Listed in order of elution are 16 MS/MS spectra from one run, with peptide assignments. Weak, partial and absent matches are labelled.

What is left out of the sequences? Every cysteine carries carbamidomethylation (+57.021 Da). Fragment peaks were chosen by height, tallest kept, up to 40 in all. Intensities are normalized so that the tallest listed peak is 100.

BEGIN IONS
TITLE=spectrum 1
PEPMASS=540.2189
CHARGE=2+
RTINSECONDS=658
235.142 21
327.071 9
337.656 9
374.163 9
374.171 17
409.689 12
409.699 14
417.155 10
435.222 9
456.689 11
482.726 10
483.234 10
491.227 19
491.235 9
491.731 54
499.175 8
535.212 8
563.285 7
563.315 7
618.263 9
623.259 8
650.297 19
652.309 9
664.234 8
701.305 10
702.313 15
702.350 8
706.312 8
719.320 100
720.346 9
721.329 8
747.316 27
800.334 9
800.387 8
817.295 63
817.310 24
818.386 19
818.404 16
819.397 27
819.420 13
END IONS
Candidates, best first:
  YVS[+79.9663]SEGTEK, highly likely, 95%
Elemental formula: C42H67N10O21P
Peak annotations:
235.142	a2
409.699	y8-H3PO4²⁺
491.227	parent-H3PO4²⁺
650.297	y6
706.312	b7-H3PO4
719.320	y7-H3PO4
817.295	y7
818.386	y8-H3PO4

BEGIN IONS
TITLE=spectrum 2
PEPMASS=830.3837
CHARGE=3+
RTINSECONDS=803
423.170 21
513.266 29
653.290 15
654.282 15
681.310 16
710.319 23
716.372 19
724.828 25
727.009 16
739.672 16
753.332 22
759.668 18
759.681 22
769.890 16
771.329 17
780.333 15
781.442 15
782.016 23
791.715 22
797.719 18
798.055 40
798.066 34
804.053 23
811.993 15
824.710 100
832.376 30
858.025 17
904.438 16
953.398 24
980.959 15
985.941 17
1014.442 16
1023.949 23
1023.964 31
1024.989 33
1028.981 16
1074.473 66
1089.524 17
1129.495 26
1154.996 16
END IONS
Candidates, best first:
  LTQTSGQSTHTHKEPAS[+79.9663]GDEGIK, about even, 55%
  another sequence or form, about even, 45%
Peak annotations:
513.266	b5-H2O
716.372	b7
724.828	y13²⁺
797.719	parent-H3PO4³⁺
798.055	parent-H3PO4³⁺ isotope
824.710	parent-NH3³⁺
904.438	b9
953.398	y9
1014.442	y19-H2O²⁺
1024.989	y20-H3PO4²⁺
1129.495	y21-NH3²⁺

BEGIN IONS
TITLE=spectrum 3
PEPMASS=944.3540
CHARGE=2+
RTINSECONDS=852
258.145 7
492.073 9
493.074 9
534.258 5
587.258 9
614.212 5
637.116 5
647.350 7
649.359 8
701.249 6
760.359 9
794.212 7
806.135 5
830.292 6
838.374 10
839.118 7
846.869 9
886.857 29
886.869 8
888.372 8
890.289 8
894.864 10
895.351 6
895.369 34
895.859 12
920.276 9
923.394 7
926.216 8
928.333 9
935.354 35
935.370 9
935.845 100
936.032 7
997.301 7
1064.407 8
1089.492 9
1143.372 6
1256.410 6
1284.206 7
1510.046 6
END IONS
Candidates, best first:
  QINYKEDS[+79.9663]ES[+79.9663]DGSQK, about even, 60%
  QINYKEDS[+79.9663]ESDGS[+79.9663]QK, less likely, 25%
  another sequence or form, less likely, 15%
Peak annotations under the best match:
258.145	y2-NH3
647.350	b5
701.249	y6
830.292	y7
895.369	parent-H3PO4²⁺
935.354	parent-H2O²⁺
935.845	parent-NH3²⁺
1089.492	b9-H3PO4
1143.372	y10-H3PO4

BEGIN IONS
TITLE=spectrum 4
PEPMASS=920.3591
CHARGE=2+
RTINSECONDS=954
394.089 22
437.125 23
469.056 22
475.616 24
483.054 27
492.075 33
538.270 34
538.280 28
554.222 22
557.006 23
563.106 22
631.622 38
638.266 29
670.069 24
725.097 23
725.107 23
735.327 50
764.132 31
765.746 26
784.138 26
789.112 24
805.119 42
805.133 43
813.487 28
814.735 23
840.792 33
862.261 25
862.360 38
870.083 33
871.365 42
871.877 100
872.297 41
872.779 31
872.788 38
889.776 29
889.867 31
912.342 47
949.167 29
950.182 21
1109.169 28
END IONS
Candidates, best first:
  GTDS[+79.9663]QAM[+15.9949]EEEKPEGHV, about even, 45%
  GT[+79.9663]DSQAM[+15.9949]EEEKPEGHV, less likely, 15%
  another sequence or form, about even, 40%
Peak annotations under the best match:
538.270	y5
871.365	parent-H3PO4²⁺

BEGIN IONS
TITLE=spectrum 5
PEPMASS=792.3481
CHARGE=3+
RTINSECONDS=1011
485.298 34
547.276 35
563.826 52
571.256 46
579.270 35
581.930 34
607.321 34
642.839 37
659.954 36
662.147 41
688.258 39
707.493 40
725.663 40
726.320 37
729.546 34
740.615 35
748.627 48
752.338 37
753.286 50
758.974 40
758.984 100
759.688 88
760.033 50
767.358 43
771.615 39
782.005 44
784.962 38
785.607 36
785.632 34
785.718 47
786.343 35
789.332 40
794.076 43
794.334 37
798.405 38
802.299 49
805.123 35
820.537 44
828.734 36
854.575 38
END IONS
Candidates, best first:
  DSHEQLNNTSSSSPQHLS[+79.9663]AQK, less likely, 25%
  DSHEQLNNTSSSS[+79.9663]PQHLSAQK, less likely, 20%
  another sequence or form, about even, 55%
Peak annotations under the best match:
759.688	parent-H3PO4³⁺
786.343	parent-H2O³⁺

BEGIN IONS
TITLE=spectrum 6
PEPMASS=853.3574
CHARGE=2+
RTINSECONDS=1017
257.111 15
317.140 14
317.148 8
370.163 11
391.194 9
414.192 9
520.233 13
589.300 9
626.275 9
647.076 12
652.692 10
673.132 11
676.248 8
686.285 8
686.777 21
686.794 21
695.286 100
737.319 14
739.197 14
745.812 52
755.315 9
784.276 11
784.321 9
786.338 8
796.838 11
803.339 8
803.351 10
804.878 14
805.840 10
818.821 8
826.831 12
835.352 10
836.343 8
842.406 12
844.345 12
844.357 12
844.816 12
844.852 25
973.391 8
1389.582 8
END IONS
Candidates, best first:
  SQTPNNTVTY[+79.9663]ESER, about even, 55%
  SQTPNNTVT[+79.9663]YESER, less likely, 20%
  SQTPNNT[+79.9663]VTYESER, less likely, 15%
Peak annotations under the best match:
317.148	b3
391.194	y3
414.192	b4
520.233	y4
686.285	y11-H2O²⁺
686.777	y11-NH3²⁺
695.286	y11²⁺
745.812	y12²⁺
842.406	b8
844.357	parent-H2O²⁺
844.852	parent-NH3²⁺
1389.582	y11

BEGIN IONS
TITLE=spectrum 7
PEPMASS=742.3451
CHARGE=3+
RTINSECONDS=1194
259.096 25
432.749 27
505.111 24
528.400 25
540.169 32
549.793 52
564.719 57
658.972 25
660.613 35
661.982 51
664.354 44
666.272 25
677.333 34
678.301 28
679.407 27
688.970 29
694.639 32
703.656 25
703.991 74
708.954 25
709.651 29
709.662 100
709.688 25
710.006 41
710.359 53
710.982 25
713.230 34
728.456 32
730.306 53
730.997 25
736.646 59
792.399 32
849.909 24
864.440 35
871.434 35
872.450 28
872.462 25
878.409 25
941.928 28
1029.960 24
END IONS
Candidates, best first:
  S[+79.9663]RSGSSQELDVKPSASPQER, less likely, 20%
  SRS[+79.9663]GSSQELDVKPSASPQER, less likely, 15%
  SRSGS[+79.9663]SQELDVKPSASPQER, less likely, 10%
  SRSGSS[+79.9663]QELDVKPSASPQER, less likely, 10%
  another sequence or form, about even, 45%
Peak annotations under the best match:
549.793	y10²⁺
677.333	b13-H3PO4²⁺
709.688	parent-H3PO4³⁺
792.399	y14²⁺
871.434	y8

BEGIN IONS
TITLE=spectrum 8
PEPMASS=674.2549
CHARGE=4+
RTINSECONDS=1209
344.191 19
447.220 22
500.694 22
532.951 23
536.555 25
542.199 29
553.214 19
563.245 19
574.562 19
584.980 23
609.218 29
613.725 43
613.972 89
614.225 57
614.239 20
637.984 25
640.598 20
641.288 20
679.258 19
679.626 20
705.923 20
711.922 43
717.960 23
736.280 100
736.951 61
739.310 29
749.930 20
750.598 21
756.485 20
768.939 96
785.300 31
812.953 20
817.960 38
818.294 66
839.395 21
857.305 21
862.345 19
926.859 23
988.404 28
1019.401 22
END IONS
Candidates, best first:
  ELFGDDS[+79.9663]EDEGASHHSGSDNHSER, more likely than not, 80%
  another sequence or form, less likely, 20%
Peak annotations:
447.220	b4
574.562	y16³⁺
613.725	y22⁴⁺
613.972	y22⁴⁺ isotope
614.225	y22⁴⁺ 2nd isotope
736.280	b14-H3PO4²⁺
739.310	y14²⁺
749.930	y20³⁺
768.939	y21³⁺
817.960	y22³⁺
818.294	y22³⁺ isotope
988.404	y9

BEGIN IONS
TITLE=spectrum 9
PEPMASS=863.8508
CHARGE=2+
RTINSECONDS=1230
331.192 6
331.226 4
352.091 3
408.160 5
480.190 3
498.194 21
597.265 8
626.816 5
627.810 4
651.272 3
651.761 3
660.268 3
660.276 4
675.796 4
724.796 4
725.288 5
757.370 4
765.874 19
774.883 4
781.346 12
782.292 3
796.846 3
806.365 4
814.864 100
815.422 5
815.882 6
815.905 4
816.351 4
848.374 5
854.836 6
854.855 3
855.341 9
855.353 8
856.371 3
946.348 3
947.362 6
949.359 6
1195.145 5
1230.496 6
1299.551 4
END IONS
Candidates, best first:
  FMEQSRS[+79.9663]PSVS[+79.9663]PSK, about even, 55%
  FMEQS[+79.9663]RSPSVS[+79.9663]PSK, less likely, 25%
  FMEQSRS[+79.9663]PSVSPS[+79.9663]K, less likely, 5%
  another sequence or form, less likely, 15%
Peak annotations under the best match:
331.192	y3
352.091	int S[+79.9663]PS
408.160	b3
480.190	y4-H2O
498.194	y4
597.265	y5
651.272	y11-H2O²⁺
651.761	y11-NH3²⁺
660.276	y11²⁺
675.796	y12-H3PO4²⁺
724.796	y12²⁺
781.346	y7
782.292	b13-NH3²⁺
814.864	parent-H3PO4²⁺
848.374	b7-H3PO4
854.836	parent-H2O²⁺
855.341	parent-NH3²⁺
946.348	b7

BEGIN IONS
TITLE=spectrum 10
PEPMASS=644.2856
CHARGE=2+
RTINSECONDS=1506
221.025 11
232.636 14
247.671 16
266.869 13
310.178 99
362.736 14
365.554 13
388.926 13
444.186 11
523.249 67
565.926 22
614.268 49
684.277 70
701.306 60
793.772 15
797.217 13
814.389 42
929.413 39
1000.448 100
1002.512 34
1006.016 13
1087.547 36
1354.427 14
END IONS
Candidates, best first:
  EASADLSPY[+79.9663]VR, almost certain, 99%
Elemental formula: C52H83N14O22P
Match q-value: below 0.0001
Peak annotations:
614.268	y4
684.277	y5-NH3
701.306	y5
814.389	y6
929.413	y7
1000.448	y8

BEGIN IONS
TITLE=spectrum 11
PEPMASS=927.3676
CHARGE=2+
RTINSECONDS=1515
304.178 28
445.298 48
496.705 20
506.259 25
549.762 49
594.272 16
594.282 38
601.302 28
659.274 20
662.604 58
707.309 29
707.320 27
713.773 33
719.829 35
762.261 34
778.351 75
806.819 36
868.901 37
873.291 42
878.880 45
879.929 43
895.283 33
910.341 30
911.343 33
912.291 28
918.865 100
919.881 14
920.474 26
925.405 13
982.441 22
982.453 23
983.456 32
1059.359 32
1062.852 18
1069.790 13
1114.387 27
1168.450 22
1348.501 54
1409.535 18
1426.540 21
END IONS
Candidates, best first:
  GNAGQS[+79.9663]NYGFANSAMER, about even, 60%
  GNAGQSNY[+79.9663]GFANSAMER, less likely, 30%
Peak annotations under the best match:
707.309	y6
713.773	y12²⁺
778.351	y7
912.291	b9-NH3
918.865	parent-NH3²⁺
925.405	y8
982.441	y9
1059.359	b10-NH3
1348.501	b13
1409.535	y12-NH3
1426.540	y12

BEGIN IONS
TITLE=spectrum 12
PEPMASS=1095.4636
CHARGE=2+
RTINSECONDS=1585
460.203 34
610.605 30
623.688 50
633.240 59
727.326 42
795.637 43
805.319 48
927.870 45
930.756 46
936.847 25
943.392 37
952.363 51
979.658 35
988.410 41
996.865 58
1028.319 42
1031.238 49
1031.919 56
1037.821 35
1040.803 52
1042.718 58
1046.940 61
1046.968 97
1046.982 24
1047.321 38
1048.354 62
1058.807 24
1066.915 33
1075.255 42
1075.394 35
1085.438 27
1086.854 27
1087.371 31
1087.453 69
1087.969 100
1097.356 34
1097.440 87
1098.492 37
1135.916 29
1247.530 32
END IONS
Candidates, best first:
  KGPDEAEESQY[+79.9663]DSGIESLR, less likely, 25%
  KGPDEAEESQYDS[+79.9663]GIESLR, less likely, 25%
  KGPDEAEESQYDSGIES[+79.9663]LR, less likely, 5%
  another sequence or form, about even, 45%
Peak annotations under the best match:
727.326	b7
943.392	b9
1247.530	y10

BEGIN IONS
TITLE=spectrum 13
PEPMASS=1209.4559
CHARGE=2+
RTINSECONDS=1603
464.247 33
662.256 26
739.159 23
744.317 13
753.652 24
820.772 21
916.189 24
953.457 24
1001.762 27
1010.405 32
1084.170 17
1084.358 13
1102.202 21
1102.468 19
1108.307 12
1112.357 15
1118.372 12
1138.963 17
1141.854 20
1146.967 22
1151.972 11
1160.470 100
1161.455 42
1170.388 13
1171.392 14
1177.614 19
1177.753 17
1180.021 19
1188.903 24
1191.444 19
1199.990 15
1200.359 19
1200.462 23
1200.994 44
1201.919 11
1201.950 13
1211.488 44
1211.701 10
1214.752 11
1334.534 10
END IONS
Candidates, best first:
  RDDIEDGDSMISSATS[+79.9663]DTGS[+79.9663]AK, less likely, 10%
  RDDIEDGDSMISS[+79.9663]ATS[+79.9663]DTGSAK, less likely, 10%
  RDDIEDGDSMISSAT[+79.9663]S[+79.9663]DTGSAK, less likely, 5%
  RDDIEDGDSMISSATS[+79.9663]DT[+79.9663]GSAK, less likely, 5%
  another sequence or form, more likely than not, 70%
Peak annotations under the best match:
744.317	b6
1084.358	y10
1160.470	parent-H3PO4²⁺
1171.392	y11
1200.462	parent-H2O²⁺
1334.534	b12

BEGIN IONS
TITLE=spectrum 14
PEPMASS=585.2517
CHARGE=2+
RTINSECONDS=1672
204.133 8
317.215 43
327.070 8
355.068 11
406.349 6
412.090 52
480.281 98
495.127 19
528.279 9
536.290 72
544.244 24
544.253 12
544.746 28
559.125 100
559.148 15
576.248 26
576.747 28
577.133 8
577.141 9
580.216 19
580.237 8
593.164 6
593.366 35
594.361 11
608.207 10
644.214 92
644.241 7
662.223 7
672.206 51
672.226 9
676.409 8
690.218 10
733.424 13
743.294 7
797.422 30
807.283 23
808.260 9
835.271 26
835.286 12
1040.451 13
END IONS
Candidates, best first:
  EY[+79.9663]GM[+15.9949]IYLGK, almost certain, 99%
Elemental formula: C50H77N10O18PS
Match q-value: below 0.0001
Peak annotations:
204.133	y2
317.215	y3
355.068	b2-H2O
412.090	b3-H2O
480.281	y4
559.125	b4-H2O
576.248	parent-H2O²⁺
576.747	parent-H2O²⁺ isotope
577.133	b4
593.366	y5
662.223	a5
672.206	b5-H2O
690.218	b5
733.424	y7-CH4SO
797.422	y7
835.271	b6-H2O
1040.451	y8

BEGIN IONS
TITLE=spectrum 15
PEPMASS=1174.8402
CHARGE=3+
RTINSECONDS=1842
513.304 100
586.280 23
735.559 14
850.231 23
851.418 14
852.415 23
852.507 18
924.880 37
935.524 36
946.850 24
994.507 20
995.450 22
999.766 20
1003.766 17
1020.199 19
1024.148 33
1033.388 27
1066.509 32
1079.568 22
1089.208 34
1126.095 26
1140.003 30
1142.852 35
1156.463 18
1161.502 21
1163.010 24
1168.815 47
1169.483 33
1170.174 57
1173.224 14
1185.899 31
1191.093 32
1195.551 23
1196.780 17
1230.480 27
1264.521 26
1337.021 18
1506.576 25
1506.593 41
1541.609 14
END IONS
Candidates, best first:
  QVLTAPGS[+79.9663]AGQPRSEDEDS[+79.9663]LEEAGSPAPGPCPR, less likely, 15%
  QVLTAPGS[+79.9663]AGQPRS[+79.9663]EDEDSLEEAGSPAPGPCPR, less likely, 15%
  QVLTAPGSAGQPRS[+79.9663]EDEDS[+79.9663]LEEAGSPAPGPCPR, less likely, 10%
  QVLT[+79.9663]APGSAGQPRSEDEDS[+79.9663]LEEAGSPAPGPCPR, less likely, 5%
  another sequence or form, about even, 55%
Peak annotations under the best match:
513.304	b5
586.280	y5
851.418	y8
924.880	y17²⁺
1066.509	y11
1168.815	parent-H2O³⁺
1195.551	y12
1264.521	b23²⁺

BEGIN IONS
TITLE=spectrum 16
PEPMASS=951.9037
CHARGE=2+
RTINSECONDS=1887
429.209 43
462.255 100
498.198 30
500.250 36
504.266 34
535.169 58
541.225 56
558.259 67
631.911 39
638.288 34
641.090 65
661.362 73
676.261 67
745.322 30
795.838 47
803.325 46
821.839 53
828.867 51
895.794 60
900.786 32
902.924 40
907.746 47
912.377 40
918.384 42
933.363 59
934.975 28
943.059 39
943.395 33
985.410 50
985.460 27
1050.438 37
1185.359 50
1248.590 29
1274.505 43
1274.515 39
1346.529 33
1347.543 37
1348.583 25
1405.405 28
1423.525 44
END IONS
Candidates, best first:
  WLEEADSSTGS[+79.9663]PTSIDK, more likely than not, 75%
  WLEEADSSTGSPT[+79.9663]SIDK, less likely, 5%
  another sequence or form, less likely, 20%
Peak annotations under the best match:
429.209	b3
462.255	y4
558.259	b4
902.924	parent-H3PO4²⁺
918.384	b8
943.395	parent-NH3²⁺
985.410	y9
1274.515	y12
1423.525	b13-H2O

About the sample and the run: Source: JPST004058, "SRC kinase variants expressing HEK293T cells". Organism(s): Homo sapiens. Lysate digested with EasyPep Mini kit; phosphopeptides enriched with High-Select TiO2 kit; LC-MS/MS. Conditions of this sample: strain: HEK293T; material: cell lysate; extract: TiO2 phosphopeptide enrichment. Protease for the digest: trypsin.